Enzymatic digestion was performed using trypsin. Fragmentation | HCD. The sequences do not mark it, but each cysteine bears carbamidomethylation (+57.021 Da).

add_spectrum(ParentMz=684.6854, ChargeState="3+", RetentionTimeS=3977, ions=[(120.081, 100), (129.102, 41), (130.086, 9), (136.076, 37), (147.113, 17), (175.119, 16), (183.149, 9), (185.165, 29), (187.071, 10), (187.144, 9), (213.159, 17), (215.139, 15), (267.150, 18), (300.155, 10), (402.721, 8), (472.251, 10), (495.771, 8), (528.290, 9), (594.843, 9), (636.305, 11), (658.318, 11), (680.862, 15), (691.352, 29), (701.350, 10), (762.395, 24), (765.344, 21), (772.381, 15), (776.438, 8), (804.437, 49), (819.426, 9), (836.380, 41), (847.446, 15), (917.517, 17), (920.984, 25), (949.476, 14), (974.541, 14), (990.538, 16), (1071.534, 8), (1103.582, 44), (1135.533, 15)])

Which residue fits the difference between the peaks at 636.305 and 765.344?
gap=129.039; residue=glutamate (E); residue mass=129.043

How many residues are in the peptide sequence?
Its length is 20 residues.

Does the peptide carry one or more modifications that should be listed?
Yes (oxidation on M17).

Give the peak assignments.
- y1, 147.113
- y6, 636.305
- y7, 765.344
- y8, 836.380
- y9, 949.476
- y11, 1135.533
- b6, 528.290
- b7, 691.352
- b8, 804.437
- b8 2+, 402.721
- b9, 917.517
- b10, 974.541
- b11, 1103.582
- y1-H2O, 129.102
- y1-NH3, 130.086
- y7-CH4SO, 701.350
- y8-CH4SO, 772.381
- y11-CH4SO, 1071.534
- b2-NH3 2+, 120.081
- a8, 776.438
- internal GE, 187.071
- internal LGE, 300.155
- immonium Y, 136.076

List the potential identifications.
RVGSGAYLLGEIAEEAM[Oxidation]AAK [0.99]

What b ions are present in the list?
b6, b7, b8, b9, b10 and b11.

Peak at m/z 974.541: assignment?
m/z 974.541 is b10: the first 10 residues (RVGSGAYLLG), charge 1+.